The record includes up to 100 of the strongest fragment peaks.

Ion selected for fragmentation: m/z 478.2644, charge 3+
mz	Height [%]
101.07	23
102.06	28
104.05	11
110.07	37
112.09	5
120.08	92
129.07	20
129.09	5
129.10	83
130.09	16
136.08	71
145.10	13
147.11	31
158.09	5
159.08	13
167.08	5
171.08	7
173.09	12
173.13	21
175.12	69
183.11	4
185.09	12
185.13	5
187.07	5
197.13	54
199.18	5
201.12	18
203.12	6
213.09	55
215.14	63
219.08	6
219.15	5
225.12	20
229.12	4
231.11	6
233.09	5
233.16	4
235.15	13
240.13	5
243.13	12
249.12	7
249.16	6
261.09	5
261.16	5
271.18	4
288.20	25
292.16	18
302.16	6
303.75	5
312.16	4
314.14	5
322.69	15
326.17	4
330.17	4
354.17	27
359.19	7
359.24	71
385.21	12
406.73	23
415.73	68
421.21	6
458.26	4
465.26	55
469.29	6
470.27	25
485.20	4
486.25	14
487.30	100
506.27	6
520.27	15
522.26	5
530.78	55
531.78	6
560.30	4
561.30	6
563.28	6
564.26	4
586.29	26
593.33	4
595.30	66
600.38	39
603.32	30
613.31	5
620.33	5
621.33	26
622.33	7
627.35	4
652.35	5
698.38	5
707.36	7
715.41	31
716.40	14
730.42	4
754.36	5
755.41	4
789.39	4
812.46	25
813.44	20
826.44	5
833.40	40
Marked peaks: 175.12 (y1+ +R) | 288.20 (y2+ +L) | 359.24 (y3+ +A) | 487.30 (y4+ +Q) | 600.38 (y5+ +I) | 715.41 (y6+ +D) | 812.46 (y7+ +P) | 406.73 (y7++) | 292.16 (b2+ +YK) | 421.21 (b3+ +E) | 520.27 (b4+ +V) | 833.40 (b7+ +TPD) | 158.09 (y1-NH3+) | 271.18 (y2-NH3+) | 469.29 (y4-H2O+) | 470.27 (y4-NH3+) | 698.38 (y6-NH3+) | 312.16 (int. EVT-H2O) | 314.14 (int. TPD) | 326.17 (int. PDI) | 330.17 (int. EVT) | 458.26 (int. KEVT) | 101.07 (Q immonium) | 102.06 (E immonium) | 112.09 (R-NH3 immonium) | 136.08 (Y immonium)
Proposed sequence: YKEVTPDIQALR (99%)
Modified residues: none
Chemical formula: C64H105N17O20
Calculated mass: 1431.7722 Da
Bonds covered: 10 of 11
Neutral mass: 1431.771 Da

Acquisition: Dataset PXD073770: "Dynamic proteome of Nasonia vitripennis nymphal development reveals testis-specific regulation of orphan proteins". Sample organism: Nasonia vitripennis. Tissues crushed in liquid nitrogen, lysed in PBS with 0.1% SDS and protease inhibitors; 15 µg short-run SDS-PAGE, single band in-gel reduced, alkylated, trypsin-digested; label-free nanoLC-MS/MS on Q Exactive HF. Protein digestion was performed with trypsin. Spectrometer: Q Exactive HF.